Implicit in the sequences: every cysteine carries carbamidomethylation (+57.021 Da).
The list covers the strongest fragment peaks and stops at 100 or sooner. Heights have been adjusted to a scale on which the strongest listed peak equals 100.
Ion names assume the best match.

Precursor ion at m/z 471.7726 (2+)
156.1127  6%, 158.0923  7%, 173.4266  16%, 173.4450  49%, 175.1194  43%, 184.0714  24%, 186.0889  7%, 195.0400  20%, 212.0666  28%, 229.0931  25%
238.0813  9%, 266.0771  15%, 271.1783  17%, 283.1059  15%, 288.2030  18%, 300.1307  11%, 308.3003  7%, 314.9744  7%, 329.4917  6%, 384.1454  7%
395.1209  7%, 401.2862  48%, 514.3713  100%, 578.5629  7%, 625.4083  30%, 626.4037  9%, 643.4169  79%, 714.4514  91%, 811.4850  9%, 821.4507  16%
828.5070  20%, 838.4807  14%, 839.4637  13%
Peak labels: 175.1194 y1 +R, 288.2030 y2 +I, 401.2862 y3 +L, 514.3713 y4 +L, 643.4169 y5 +E, 714.4514 y6 +A, 229.0931 b2 +NN, 300.1307 b3 +A, 158.0923 y1-NH3, 271.1783 y2-NH3, 625.4083 y5-H2O, 212.0666 b2-NH3, 283.1059 b3-NH3, 186.0889 int(NA)
Top hit: NNAELLIR
Posterior probability: 99%
Calculated monoisotopic mass: 941.5294 Da | Error: +1.3 ppm | Bond coverage: 6 of 7 | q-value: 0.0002 | Source protein: Progesterone immunomodulatory binding factor 1 (Pibf1, E9Q6K3) | Residues whose order the peaks leave open: none

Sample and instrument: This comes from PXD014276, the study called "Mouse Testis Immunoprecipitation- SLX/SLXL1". Sample species: Mus musculus. Recorded for this sample: material: testis lysate; treatment: SLX/SLXL1 antibody immunoprecipitation. Digestion: trypsin. Fragment ions were generated by HCD.